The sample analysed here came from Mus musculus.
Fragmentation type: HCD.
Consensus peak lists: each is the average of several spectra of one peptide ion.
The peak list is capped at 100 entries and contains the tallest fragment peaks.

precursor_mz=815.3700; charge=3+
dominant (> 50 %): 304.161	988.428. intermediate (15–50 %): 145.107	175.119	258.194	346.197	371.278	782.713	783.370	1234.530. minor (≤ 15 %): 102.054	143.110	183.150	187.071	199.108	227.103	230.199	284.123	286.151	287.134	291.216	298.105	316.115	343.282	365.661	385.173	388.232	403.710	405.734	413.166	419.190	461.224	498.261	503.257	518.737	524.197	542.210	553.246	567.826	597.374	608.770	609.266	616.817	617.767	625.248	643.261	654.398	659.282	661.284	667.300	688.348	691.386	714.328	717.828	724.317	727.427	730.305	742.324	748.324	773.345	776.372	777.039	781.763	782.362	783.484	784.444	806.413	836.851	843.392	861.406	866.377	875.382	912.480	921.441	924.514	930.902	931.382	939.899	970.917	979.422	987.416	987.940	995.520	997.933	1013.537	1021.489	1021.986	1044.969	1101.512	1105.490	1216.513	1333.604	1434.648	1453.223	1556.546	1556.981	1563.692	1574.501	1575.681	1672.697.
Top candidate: (+144.10)-LLPEGEETVES(+79.97)DDDK(+144.10)DER
P(correct): 0.99
Modified residues: an iTRAQ 4-plex tag on the N-terminus, phosphorylation on S11 and an iTRAQ 4-plex tag on K15
Molecular formula: C92[13C]6H159N24[15N]2O44P
Theoretical neutral mass: 2443.0883 Da
Cleavages seen: 13 of 17
Peak labels:
y2: 304.161
y16-H3PO4++: 988.428
b1: 258.194
parent-H3PO4+++: 782.713
b2: 371.278
y1: 175.119
tag ion: 145.107
y9-H3PO4: 1234.530
y4++: 346.197
y4: 691.386
a1: 230.199
PE internal: 227.103
PEGE internal: 413.166
y5++: 403.710
y14-H3PO4++: 875.382
y6++: 461.224
y5: 806.413
y17-H3PO4++: 1044.969
PEGEE internal: 542.210
b16-H3PO4++: 1021.986
b4: 597.374
DK(+144.10) internal: 388.232
y10-H3PO4: 1333.604
y11-H3PO4++: 717.828
y8-H3PO4: 1105.490
b7: 912.480
y10-H3PO4++: 667.300
y9-H3PO4++: 617.767
y6: 921.441
PEG internal: 284.123
y11-H3PO4: 1434.648
Imm-E: 102.054
y15-H3PO4++: 939.899
PE-CO internal: 199.108
b8: 1013.537
y7++: 518.737
PEGEET internal: 643.261
b8-H2O: 995.520
a2: 343.282
y8-H3PO4++: 553.246
b5: 654.398
y3: 419.190
DDK(+144.10) internal: 503.257
y12-H3PO4: 1563.692
y2-NH3: 287.134
EG internal: 187.071
y2-H2O: 286.151
EGE internal: 316.115
EGE-H2O internal: 298.105